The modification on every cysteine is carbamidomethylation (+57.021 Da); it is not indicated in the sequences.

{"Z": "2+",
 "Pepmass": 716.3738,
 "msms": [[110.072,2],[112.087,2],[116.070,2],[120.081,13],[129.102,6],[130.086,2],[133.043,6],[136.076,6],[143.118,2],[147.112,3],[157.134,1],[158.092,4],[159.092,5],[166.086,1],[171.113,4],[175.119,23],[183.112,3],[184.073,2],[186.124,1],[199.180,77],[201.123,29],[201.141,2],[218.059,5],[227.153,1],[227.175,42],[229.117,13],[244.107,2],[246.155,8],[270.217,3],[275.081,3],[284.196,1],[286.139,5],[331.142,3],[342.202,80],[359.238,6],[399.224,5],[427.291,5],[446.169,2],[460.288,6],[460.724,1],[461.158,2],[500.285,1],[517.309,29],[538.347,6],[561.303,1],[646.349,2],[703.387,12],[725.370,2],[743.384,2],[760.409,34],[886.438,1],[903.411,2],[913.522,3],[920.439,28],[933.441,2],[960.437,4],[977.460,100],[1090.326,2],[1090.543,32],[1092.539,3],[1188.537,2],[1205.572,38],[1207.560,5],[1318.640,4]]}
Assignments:
| m/z | ion |
|---|---|
| 112.087 | imm R-NH3 |
| 133.043 | imm C(cam) |
| 143.118 | internal IG-CO |
| 158.092 | y1-NH3 |
| 159.092 | imm W |
| 171.113 | internal IG |
| 175.119 | y1 |
| 199.180 | a2 |
| 201.123 | internal LD-CO |
| 218.059 | internal GC |
| 227.175 | b2 |
| 229.117 | internal LD |
| 244.107 | internal GW |
| 246.155 | y2 |
| 275.081 | internal GCG |
| 286.139 | internal DIG |
| 331.142 | internal IGC |
| 342.202 | b3 |
| 359.238 | y3 |
| 399.224 | internal LDIG |
| 446.169 | internal DIGC |
| 460.288 | y4 |
| 460.724 | y8²⁺ |
| 461.158 | internal GCGW |
| 500.285 | y5-NH3 |
| 517.309 | y5 |
| 703.387 | y6 |
| 743.384 | y7-NH3 |
| 760.409 | y7 |
| 903.411 | y8-NH3 |
| 920.439 | y8 |
| 960.437 | y9-NH3 |
| 977.460 | y9 |
| 1090.543 | y10 |
| 1188.537 | y11-NH3 |
| 1205.572 | y11 |
Putative IDs: {"LLDIGCGWGTLAR": 0.99}
PTMs: only the fixed ones
Elemental formula: C63H102N18O18S
Precursor mass error: -0.7 ppm
Explained intensity: 88%
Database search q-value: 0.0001
Measured neutral mass: 1430.733 Da
Stretches of unproven order: none

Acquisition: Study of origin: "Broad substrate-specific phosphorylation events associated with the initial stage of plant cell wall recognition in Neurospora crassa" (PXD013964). Source species: Neurospora crassa. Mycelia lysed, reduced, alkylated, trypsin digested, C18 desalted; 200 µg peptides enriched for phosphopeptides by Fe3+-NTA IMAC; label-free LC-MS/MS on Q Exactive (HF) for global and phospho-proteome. The sample: strain: FGSC 2489; genotype: wild type; medium: Vogel's salts, pre-grown on 2% sucrose; treatment: glucomannodextrins; dose: 2 mM; time: 2 minute. The proteins underwent trypsin digestion.